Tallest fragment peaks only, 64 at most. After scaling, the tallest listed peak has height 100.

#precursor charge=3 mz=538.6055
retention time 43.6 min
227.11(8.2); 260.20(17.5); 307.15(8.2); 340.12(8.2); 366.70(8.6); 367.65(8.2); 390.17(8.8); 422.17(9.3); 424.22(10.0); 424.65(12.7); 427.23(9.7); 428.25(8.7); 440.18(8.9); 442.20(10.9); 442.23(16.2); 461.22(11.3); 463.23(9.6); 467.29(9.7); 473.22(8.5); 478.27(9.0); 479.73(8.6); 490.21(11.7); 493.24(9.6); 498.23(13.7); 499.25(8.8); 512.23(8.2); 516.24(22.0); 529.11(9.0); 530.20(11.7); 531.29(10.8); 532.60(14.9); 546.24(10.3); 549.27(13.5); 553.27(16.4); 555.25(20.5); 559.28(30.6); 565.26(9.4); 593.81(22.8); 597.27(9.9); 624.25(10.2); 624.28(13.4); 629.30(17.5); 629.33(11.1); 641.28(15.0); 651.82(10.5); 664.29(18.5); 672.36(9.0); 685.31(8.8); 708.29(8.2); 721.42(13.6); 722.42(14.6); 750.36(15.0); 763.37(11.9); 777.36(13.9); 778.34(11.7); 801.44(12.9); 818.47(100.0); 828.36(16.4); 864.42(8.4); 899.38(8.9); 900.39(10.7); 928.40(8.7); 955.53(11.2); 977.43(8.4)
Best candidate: QDIASGSHPFSQVLK
Reliability: 85%
Other possibilities: something unlisted, probability 15%
Modified residues: none | Molecular formula: C71H112N20O23 | Monoisotopic mass: 1612.8209 Da | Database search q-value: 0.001 | Measured neutral mass: 1612.795 Da | Termini: one end was not made by the enzyme | Residues whose order the peaks leave open: Q1-I3, S5-S7, F10-V13, L14-K15
Annotation: y2 260.20, b8-NH3 2+ 390.17, y8 2+ 478.27, b10-NH3 2+ 512.23, precursor-H2O 3+ 532.60, b11-H2O 2+ 555.25, int PFSQV 559.28, y11 2+ 593.81, y12 2+ 629.33, b7-H2O 641.28, int PFSQVL 672.36, y6 721.42, b8-H2O 778.34, y7-NH3 801.44, y7 818.47, y8 955.53

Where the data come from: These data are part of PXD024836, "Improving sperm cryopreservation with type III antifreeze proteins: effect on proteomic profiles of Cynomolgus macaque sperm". Experimental condition: organism: Macaca fascicularis; material: sperm. Proteolysis was carried out with trypsin. Which instrument? timsTOF Pro.